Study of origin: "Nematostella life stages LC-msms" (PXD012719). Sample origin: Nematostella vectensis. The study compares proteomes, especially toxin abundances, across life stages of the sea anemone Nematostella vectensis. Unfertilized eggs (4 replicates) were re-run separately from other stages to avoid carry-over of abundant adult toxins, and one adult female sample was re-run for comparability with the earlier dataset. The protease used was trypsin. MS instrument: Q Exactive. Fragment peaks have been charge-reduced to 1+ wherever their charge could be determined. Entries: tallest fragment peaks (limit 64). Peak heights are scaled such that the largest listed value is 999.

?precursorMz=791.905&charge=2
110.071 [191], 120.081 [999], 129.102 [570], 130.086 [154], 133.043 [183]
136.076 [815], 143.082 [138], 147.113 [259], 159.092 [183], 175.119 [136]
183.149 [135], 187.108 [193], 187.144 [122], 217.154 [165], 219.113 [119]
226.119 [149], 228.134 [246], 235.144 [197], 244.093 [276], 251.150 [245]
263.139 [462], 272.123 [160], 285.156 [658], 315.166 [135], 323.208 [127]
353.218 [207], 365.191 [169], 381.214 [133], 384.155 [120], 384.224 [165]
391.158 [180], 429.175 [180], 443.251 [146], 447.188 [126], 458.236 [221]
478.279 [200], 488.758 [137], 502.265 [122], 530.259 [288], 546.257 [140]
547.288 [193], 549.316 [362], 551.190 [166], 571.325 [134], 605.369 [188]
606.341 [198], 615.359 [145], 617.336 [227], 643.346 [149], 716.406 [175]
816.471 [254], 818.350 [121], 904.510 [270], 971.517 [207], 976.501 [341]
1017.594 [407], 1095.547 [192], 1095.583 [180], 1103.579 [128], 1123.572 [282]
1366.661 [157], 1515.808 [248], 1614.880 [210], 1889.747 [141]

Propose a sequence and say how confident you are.
LHNIAGPLC[Carbamidomethyl]FAGDVV, probability 99%

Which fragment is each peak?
[(110.071, "imm(H)"), (120.081, "imm(F)"), (133.043, "imm(C(cam))"), (217.154, "y2"), (226.119, "internal-AGP"), (244.093, "internal-AGD"), (251.150, "b2"), (272.123, "internal-GDV"), (365.191, "b3"), (391.158, "internal-FAGD"), (478.279, "b4"), (488.758, "b9++"), (549.316, "b5"), (606.341, "b6"), (816.471, "b8"), (976.501, "b9"), (1095.583, "a10"), (1123.572, "b10"), (1366.661, "b13")]